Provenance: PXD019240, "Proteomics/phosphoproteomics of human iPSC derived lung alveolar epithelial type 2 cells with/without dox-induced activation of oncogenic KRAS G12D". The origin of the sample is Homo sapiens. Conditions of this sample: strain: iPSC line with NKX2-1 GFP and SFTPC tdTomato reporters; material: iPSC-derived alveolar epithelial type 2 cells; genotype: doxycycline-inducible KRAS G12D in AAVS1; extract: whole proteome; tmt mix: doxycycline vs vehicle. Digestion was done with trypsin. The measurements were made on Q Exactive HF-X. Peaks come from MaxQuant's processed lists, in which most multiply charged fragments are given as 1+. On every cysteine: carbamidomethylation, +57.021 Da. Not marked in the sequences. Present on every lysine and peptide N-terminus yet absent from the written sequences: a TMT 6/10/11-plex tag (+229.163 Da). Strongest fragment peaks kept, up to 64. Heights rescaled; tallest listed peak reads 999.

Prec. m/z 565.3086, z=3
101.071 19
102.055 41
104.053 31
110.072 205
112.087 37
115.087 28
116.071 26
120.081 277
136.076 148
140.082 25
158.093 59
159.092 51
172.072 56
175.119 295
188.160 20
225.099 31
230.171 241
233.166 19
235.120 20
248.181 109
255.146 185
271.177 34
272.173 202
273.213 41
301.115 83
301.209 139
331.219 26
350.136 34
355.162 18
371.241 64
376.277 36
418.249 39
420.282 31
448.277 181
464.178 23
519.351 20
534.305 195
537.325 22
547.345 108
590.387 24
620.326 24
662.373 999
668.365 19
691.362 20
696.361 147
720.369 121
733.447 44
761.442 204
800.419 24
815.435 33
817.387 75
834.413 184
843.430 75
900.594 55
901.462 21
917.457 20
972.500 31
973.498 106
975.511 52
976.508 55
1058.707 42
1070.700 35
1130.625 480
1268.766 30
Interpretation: AFVDVVNGEYVPR
Est. probability: 99%
Chemical formula: C75[13C]4H121N18[15N]O22; Monoisotopic mass: 1692.9038 Da; Precursor error: +0.1 ppm; Protein match: Unconventional prefoldin RPB5 interactor 1 (URI1, O94763); Location: 394-406; Organism: Homo sapiens; Stretches of unproven order: G8-E9
Annotation: 175.119 (y1); 272.173 (y2); 371.241 (y3); 534.305 (y4); 720.369 (y6); 834.413 (y7); 301.209 (b1); 448.277 (b2); 547.345 (b3); 662.373 (b4); 761.442 (b5); 158.093 (y1-NH3); 255.146 (y2-NH3); 817.387 (y7-NH3); 273.213 (a1); 420.282 (a2); 519.351 (a3); 733.447 (a5); 172.072 (int. NG); 301.115 (int. NGE); 350.136 (int. GEY); 464.178 (int. NGEY); 102.055 (immonium E); 112.087 (immonium R-NH3); 120.081 (immonium F); 136.076 (immonium Y); 230.171 (tag ion)